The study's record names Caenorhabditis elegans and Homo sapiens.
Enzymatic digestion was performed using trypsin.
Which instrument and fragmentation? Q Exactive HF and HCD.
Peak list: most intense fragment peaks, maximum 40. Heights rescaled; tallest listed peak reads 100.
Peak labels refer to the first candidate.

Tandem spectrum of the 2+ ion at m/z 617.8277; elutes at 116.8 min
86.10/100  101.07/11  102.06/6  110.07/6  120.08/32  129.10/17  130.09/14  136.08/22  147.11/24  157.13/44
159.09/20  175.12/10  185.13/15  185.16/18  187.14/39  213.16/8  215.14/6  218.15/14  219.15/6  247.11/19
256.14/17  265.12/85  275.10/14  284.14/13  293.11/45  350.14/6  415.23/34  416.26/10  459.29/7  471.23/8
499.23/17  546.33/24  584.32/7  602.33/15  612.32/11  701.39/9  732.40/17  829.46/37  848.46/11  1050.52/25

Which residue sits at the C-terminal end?
Lysine, symbol K.

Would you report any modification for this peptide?
None.

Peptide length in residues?
Its length is 11 residues.

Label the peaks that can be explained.
mz,ion
86.10,L/I immonium
102.06,a1
129.10,y1-H2O
130.09,y1-NH3
136.08,Y immonium
147.11,y1
157.13,int. AI-CO
159.09,W immonium
185.13,int. AI
218.15,y2
256.14,int. PW-CO
265.12,a2
275.10,b2-H2O
284.14,int. PW
293.11,b2
415.23,y8²⁺
459.29,y5
499.23,int. PWSGA
546.33,y6
612.32,int. PWSGAI
732.40,y7
829.46,y8

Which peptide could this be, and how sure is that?
EYLPWSGAIAK 99%

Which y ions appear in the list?
y1, y2, y5, y6, y7 and y8.